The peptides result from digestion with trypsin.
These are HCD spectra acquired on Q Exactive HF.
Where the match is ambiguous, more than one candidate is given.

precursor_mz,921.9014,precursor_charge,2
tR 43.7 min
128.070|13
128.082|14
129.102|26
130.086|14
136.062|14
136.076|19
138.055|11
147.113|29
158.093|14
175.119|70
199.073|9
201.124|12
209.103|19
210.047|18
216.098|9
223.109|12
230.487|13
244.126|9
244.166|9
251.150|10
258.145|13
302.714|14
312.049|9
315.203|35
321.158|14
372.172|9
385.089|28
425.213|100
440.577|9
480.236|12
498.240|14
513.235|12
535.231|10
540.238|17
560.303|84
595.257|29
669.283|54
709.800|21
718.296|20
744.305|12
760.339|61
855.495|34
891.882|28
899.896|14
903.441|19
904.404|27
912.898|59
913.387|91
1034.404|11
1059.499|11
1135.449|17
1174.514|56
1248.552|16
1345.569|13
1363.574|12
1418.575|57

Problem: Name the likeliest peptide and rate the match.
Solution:
* HADRDITSYDEDSYR 99%

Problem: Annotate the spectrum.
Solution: 136.08 [immonium Y], 158.09 [y1-NH3], 175.12 [y1], 209.10 [b2], 321.16 [y2-NH3], 425.21 [y3], 480.24 [b4], 540.24 [y4], 595.26 [b5], 669.28 [y5], 709.80 [b12²⁺], 744.31 [b13-H2O²⁺], 760.34 [y12²⁺], 912.90 [prec-H2O²⁺], 913.39 [prec-NH3²⁺], 1034.40 [y8], 1059.50 [b9], 1135.45 [y9], 1174.51 [b10], 1248.55 [y10], 1345.57 [y11-H2O], 1363.57 [y11], 1418.58 [b12]

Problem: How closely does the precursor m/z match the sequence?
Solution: m/z calculated: 921.8981. Resulting error: +3.6 ppm.

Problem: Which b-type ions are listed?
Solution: b2, b4, b5, b9, b10 and b12.

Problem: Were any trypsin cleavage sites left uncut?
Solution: Yes; the enzyme missed 1, after R4.

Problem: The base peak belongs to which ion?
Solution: m/z 425.213 corresponds to y3, i.e. the last 3 residues (SYR), charge 1+.